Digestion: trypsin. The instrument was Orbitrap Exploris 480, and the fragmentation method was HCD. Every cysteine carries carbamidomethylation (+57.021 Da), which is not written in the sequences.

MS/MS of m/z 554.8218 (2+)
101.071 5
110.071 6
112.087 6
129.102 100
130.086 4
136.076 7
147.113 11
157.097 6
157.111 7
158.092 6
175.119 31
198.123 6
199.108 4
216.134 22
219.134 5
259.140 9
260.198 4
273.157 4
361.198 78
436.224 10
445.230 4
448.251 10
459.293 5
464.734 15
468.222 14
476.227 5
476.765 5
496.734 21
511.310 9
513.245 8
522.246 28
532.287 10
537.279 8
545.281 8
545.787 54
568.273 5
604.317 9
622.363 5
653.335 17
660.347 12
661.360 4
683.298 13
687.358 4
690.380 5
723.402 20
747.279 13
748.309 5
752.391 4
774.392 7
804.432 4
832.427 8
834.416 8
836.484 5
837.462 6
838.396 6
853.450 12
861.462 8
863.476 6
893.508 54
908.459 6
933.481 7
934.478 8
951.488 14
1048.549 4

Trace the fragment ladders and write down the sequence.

Since the precursor at m/z 554.8218 has charge 2+, its neutral mass is 1107.629 Da.

Take water plus a proton (19.018) as the start and read the y series from the C-terminus:
y1 147.113: +128.095 = K
y2 260.198: +113.085 = L/I
y4 459.293: +199.095 = tentatively A + Q, order unknown
y5 622.363: +163.070 = Y
y6 723.402: +101.039 = T
y7 836.484: +113.082 = L/I
y8 893.508: +57.024 = G
Intact peptide (MH+) less the final y ion: 215.13 = tentatively K + S, order unknown

Take a proton (1.007) as the start and read the b series from the N-terminus:
b2 216.134: +215.127 = tentatively K + S, order unknown
b3 273.157: +57.023 = G

Partial sequence: <gap 215.127>GLTY<gap 199.095>LK. L = Leu or Ile.

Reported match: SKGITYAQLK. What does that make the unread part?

Gap 215.127 -> SK (215.127)
Gap 199.095 -> AQ (199.096)
Peptide mass: 1107.629 Da (calculated).

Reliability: 99%
Interpreted peaks: 101.071 Q immonium | 129.102 y1-H2O | 130.086 y1-NH3 | 136.076 Y immonium | 147.113 y1 | 198.123 b2-H2O | 199.108 b2-NH3 | 216.134 b2 | 260.198 y2 | 273.157 b3 | 361.198 b7++ | 459.293 y4 | 511.310 y9++ | 622.363 y5 | 723.402 y6 | 832.427 b8-NH3 | 836.484 y7 | 893.508 y8
Likely also present: RNFIETATR, 2+, precursor 554.30. Ions: 175.119 y1 | 448.251 y4 | 660.347 b5 | 690.380 y6 | 933.481 b8 | 951.488 y8